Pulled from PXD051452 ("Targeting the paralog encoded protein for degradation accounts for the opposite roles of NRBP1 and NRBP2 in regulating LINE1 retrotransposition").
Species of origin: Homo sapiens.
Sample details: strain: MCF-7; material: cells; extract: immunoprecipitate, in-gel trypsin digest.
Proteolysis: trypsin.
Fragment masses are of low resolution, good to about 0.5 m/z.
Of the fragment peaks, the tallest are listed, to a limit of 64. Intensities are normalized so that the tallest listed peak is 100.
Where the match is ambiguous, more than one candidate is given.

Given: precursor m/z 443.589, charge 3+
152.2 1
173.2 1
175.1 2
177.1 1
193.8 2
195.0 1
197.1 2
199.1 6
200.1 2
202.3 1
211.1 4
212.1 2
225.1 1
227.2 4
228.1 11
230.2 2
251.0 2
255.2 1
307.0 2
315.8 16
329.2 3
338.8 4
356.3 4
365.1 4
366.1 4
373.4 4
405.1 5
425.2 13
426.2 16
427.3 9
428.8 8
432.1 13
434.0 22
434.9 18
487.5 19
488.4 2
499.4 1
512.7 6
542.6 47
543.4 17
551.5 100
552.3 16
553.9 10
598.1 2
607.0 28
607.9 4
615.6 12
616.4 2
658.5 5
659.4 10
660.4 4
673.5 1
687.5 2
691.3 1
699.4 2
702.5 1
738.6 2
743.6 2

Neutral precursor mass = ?
A neutral mass of 1327.745 Da follows from (m/z − 1.00728) × 3.

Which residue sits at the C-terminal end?
The residue is arginine (R).

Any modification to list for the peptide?
No modifications to list.

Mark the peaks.
y1	175.1
b2	228.1
y5^2	315.8
b3	356.3
y6^2	373.4
y8^2	487.5
y9^2	551.5
y10^2	615.6
b6	699.4

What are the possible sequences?
#1 VQQVEDLLTKR (0.99)

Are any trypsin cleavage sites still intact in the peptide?
1 altogether: after K10.

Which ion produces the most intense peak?
The peak at m/z 551.5 belongs to y9^2, i.e. the last 9 residues (QVEDLLTKR), charge 2+.

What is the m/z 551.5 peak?
m/z 551.5, ion y9^2, the last 9 residues (QVEDLLTKR), charge 2+.

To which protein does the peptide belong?
CDK5 regulatory subunit-associated protein 2 (CDK5RAP2, Q96SN8), residues 153 to 163.